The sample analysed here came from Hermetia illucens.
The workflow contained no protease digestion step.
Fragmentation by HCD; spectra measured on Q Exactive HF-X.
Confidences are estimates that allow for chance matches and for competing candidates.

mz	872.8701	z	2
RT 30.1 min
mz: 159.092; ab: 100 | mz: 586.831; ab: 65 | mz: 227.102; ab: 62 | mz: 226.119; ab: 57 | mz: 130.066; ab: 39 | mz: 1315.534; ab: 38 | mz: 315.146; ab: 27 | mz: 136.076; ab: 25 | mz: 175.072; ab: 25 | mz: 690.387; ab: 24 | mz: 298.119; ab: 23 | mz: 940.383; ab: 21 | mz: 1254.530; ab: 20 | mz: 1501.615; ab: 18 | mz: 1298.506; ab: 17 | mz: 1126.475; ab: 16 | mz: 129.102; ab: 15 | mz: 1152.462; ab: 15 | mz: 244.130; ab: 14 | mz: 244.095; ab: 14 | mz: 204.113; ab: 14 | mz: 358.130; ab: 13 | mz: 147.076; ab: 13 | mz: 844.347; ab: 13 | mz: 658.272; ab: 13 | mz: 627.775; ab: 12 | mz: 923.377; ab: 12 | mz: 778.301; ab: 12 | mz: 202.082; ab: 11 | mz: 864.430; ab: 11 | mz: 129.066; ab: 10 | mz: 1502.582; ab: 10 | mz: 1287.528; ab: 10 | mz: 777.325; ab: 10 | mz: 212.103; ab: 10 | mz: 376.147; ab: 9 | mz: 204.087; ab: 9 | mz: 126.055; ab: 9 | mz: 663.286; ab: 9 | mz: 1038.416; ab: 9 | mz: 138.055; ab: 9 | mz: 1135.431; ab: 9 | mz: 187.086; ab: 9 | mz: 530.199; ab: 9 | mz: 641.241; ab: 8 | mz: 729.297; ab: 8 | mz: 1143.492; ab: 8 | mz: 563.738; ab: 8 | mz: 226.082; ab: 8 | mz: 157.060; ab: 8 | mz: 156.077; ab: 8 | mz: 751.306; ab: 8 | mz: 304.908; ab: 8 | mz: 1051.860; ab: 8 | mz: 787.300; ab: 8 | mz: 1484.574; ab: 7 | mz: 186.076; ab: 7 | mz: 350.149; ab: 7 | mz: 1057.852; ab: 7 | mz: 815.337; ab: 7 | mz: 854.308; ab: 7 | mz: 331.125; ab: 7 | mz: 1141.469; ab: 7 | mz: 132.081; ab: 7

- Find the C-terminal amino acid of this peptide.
  Proline (P)

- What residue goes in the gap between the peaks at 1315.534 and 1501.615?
  They sit 186.081 apart, and that matches tryptophan (W) (residue mass 186.079).

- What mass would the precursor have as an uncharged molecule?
  Mass (neutral) 1743.726 Da, computed as (m/z − 1.00728) × 2.

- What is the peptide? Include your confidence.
  SSSNPNAQHDNYWQP
Match confidence: secure

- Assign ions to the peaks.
  159.09 Imm-W; 227.10 y(2)-NH3; 226.12 y(2)-H2O; 1315.53 b(12); 315.15 int. WQ; 136.08 Imm-Y; 175.07 b(2); 1254.53 y(10)-H2O; 1501.62 b(13); 1298.51 b(12)-NH3; 1152.46 b(11); 244.13 y(2); 244.10 b(3)-H2O; 358.13 b(4)-H2O; 147.08 a(2); 658.27 b(7); 627.78 y(10)-H2O++; 202.08 int. SN; 1287.53 a(12); 777.33 y(13)-NH3++; 212.10 int. NP; 376.15 b(4); 663.29 int. PNAQHD; 1038.42 b(10); 1135.43 b(11)-NH3; 530.20 int. HDNY; 641.24 b(7)-NH3; 157.06 b(2)-H2O; 751.31 b(13)++; 1484.57 b(13)-NH3; 350.15 int. YW; 815.34 b(14)++; 1141.47 y(9)-NH3

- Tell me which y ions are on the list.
  y2.

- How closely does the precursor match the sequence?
  The mass error is +1.1 ppm, as the calculated m/z is 872.8691.